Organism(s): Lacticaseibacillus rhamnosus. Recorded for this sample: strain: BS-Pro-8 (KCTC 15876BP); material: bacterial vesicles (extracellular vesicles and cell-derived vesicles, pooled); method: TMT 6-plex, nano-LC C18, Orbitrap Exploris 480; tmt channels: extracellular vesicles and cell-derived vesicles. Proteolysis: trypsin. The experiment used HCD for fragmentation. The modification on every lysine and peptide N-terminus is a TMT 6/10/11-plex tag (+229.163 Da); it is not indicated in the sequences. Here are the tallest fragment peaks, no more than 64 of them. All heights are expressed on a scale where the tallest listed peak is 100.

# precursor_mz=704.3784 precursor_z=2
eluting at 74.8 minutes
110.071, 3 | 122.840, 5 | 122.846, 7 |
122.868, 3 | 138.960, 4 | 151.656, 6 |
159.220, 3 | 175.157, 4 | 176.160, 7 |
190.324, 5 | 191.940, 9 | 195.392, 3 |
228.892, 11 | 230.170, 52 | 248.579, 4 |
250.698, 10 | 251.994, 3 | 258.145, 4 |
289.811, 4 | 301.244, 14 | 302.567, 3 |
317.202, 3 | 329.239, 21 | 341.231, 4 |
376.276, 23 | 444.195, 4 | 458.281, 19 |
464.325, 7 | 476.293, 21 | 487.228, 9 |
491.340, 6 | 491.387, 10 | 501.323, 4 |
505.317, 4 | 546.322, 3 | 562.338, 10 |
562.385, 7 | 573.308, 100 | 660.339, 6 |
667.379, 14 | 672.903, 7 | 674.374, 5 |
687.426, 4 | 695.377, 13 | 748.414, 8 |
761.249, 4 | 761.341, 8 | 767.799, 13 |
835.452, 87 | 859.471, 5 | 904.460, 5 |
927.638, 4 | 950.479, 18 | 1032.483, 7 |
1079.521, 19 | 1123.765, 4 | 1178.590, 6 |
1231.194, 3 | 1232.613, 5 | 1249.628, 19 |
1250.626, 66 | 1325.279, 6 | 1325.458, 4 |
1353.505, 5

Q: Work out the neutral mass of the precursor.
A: It comes to 1406.742 Da, via (m/z − 1.00728) × 2.

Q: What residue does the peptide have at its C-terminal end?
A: It is lysine (K).

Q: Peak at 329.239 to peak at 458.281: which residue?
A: The residue matching the gap of 129.042 is glutamate (E), residue mass 129.043.

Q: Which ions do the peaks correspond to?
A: y1+ at 376.28; y2+ at 505.32; y3+ at 562.34; y4+ at 748.41; y5+ at 835.45; y6+ at 950.48; y7+ at 1079.52; b1+ at 329.24; b2+ at 458.28; b3+ at 573.31; b4+ at 660.34; b7+ at 1032.48; a1+ at 301.24; prec-H2O++ at 695.38; cleaved tag at 230.17

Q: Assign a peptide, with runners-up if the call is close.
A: VEN(+0.98)SWGEK
Reliability: 99%
Other possibilities: none found

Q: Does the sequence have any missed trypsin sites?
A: No.

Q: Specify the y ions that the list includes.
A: y1, y2, y3, y4, y5, y6 and y7.